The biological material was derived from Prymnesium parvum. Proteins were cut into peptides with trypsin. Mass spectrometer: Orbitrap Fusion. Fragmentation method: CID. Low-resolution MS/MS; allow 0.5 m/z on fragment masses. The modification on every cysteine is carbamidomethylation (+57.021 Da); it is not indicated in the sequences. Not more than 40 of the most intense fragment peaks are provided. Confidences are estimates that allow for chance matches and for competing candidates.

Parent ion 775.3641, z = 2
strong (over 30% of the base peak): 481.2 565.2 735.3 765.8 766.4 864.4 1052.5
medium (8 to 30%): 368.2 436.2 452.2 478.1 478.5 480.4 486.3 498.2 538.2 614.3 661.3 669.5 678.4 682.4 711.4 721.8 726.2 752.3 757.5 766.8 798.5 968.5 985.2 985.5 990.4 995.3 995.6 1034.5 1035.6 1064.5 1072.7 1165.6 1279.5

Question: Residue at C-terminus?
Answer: Arginine, symbol R.

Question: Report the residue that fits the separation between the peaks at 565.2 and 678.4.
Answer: Gap 113.2: leucine or isoleucine (L/I), residue mass 113.1.

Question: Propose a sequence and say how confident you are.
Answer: GAAANLGMEGLSDTSR
Confidence: 99%

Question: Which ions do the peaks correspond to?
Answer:
368.2  b5-NH3
478.1  y4
480.4  b6-H2O
481.2  b6-NH3
498.2  b6 or y9²⁺
538.2  b7-NH3
565.2  y5
661.3  y6-NH3
678.4  y6
711.4  y14²⁺
735.3  y7
766.4  p-H2O²⁺
864.4  y8
968.5  b11-NH3
985.5  b11
1034.5  y10-H2O
1052.5  y10
1165.6  y11
1279.5  y12

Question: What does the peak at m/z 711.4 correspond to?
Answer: m/z 711.4 is identified as y14²⁺, representing the last 14 residues (AANLGMEGLSDTSR), charge 2+.

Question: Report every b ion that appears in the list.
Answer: b11.

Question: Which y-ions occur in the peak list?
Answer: y4, y5, y6, y7, y8, y10, y11, y12 and y14.